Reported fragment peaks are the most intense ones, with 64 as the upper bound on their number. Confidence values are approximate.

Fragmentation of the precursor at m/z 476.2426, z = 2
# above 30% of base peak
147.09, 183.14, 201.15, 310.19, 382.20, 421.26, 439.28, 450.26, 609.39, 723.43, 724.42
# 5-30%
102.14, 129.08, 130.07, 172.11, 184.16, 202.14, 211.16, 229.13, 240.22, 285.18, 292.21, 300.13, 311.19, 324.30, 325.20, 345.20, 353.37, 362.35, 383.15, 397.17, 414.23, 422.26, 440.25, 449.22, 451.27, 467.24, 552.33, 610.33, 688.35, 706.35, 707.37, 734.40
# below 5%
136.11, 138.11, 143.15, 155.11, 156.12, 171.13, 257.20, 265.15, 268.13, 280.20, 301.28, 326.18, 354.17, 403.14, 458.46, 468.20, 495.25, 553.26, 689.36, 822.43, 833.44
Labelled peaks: 147.09 -> y(1); 310.19 -> y(2); 439.28 -> y(3); 552.33 -> y(4); 609.39 -> y(5); 723.43 -> y(6); 362.35 -> y(6) 2+; 822.43 -> y(7); 229.13 -> b(2); 129.08 -> y(1)-H2O; 292.21 -> y(2)-H2O; 421.26 -> y(3)-H2O; 706.35 -> y(6)-NH3; 211.16 -> b(2)-H2O; 325.20 -> b(3)-H2O; 382.20 -> b(4)-H2O; 495.25 -> b(5)-H2O; 102.14 -> a(1); 201.15 -> a(2); 467.24 -> parent-H2O 2+; 136.11 -> Y immonium; 440.25 -> y(3) M+1; 553.26 -> y(4) M+1; 610.33 -> y(5) M+1; 707.37 -> y(6)-NH3 M+1; 724.42 -> y(6) M+1
Rank 1: EVNGIEYK (0.99)
Formula: C42H66N10O15; Intensity explained: 64%; Bonds covered: 7 of 7; From protein: Propeptide PepSY amd peptidase M4 (Ccel_1339, B8I195); Position in protein: 154-161; Residues the ladder does not order: none

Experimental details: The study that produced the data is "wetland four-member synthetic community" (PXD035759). Recorded for this sample: organism: Ruminiclostridium cellulolyticum + Desulfovibrio vulgaris + Methanospirillum hungatei + Methanosaeta concilii; strain: H10 + Hildenborough + JF-1 + GP6; material: cells (quad-culture cell pellet); medium: modified VM medium with 10 g/L cellulose. Proteolytic enzyme: trypsin. The measurements used LTQ Orbitrap Elite as the mass spectrometer and HCD for fragmentation. Expect fragment mass errors of up to 0.5 m/z.